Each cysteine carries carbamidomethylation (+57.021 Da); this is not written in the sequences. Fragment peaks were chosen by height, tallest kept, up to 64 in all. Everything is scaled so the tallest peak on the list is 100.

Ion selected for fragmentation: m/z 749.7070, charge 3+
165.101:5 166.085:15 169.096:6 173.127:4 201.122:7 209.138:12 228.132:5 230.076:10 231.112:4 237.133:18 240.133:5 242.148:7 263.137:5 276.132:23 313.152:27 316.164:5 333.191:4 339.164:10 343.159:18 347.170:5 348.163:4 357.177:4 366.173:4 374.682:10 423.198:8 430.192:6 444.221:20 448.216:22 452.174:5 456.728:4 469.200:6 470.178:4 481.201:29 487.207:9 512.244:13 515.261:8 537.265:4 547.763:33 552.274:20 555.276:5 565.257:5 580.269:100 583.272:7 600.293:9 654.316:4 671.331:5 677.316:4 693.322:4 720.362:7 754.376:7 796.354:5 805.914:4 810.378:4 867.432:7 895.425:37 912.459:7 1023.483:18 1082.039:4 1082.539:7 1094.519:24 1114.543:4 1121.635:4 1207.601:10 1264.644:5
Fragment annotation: 166.085 -> y1, 313.152 -> y2, 237.133 -> b2, 366.173 -> b3, 481.201 -> b4, 580.269 -> b5, 677.316 -> b6, 339.164 -> b6²⁺, 374.682 -> b7²⁺, 895.425 -> b8, 448.216 -> b8²⁺, 1023.483 -> b9, 512.244 -> b9²⁺, 1094.519 -> b10, 547.763 -> b10²⁺, 1207.601 -> b11, 423.198 -> y3-H2O, 537.265 -> y4-NH3, 348.163 -> b3-H2O, 209.138 -> a2, 552.274 -> a5, 867.432 -> a8, 169.096 -> internal-PA, 173.127 -> internal-SL-CO, 201.122 -> internal-SL, 228.132 -> internal-LN, 230.076 -> internal-ND, 242.148 -> internal-LQ, 276.132 -> internal-FQ, 316.164 -> internal-PAF, 343.159 -> internal-LND, 347.170 -> internal-AFQ, 357.177 -> internal-DLQ, 430.192 -> internal-SLND, 444.221 -> internal-PAFQ, 515.261 -> internal-PAFQA
Candidate: HVEDVPAFQALGSLNDLQFF, probability 99%
Mods: none
Molecular formula: C104H151N25O31
Theoretical neutral mass: 2246.1008 Da
Error: -0.7 ppm
Share of listed intensity explained: 79%
Cleavages seen: 12 of 19
Cleavage: one end was not made by the enzyme
Order not shown by the fragments: H1-V2, G12-Q18

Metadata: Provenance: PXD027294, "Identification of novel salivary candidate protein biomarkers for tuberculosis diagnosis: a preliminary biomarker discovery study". This sample is of Homo sapiens origin. Salivary proteins methanol/chloroform precipitated, FASP trypsin digestion, C18 desalting; nanoLC C18 (60 min 6-40% acetonitrile gradient) on Q Exactive Orbitrap, top-10 data-dependent acquisition, positive mode. Recorded for this sample: material: saliva. Protease: trypsin. How were the spectra acquired? On Q Exactive, using HCD.